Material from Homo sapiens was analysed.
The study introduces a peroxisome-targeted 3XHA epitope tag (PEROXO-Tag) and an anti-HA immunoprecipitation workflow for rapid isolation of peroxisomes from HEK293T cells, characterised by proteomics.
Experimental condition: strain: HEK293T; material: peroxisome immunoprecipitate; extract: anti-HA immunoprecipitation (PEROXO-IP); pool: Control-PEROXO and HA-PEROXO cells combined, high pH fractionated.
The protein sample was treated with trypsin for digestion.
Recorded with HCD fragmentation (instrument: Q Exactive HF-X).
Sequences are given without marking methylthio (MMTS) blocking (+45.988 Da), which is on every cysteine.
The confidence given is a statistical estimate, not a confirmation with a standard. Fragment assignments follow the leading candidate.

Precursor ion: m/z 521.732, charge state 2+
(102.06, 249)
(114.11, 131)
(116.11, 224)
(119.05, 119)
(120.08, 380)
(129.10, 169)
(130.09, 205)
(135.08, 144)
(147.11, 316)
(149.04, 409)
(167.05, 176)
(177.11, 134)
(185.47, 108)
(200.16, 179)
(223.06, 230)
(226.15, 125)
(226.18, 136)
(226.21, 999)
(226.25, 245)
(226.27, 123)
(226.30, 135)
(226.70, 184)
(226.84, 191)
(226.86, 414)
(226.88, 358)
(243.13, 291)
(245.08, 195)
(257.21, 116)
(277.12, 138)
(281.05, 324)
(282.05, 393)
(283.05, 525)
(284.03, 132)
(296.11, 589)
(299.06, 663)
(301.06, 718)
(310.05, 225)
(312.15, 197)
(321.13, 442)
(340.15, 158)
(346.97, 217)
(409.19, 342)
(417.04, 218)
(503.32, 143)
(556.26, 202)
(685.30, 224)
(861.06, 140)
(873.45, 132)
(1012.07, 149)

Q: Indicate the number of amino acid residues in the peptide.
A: 8 residues.

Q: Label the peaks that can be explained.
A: 102.06 is a1, 120.08 is immonium F, 129.10 is y1-H2O, 130.09 is y1-NH3, 147.11 is y1, 245.08 is b2, 296.11 is y2, 340.15 is b3-H2O, 409.19 is y3, 556.26 is y4, 685.30 is y5

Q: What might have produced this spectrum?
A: EDIEFICK
Probability correct: 99%

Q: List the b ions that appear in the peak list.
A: b2.

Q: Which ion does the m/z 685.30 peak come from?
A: The signal at m/z 685.30 is annotated y5: the last 5 residues (EFICK), charge 1+.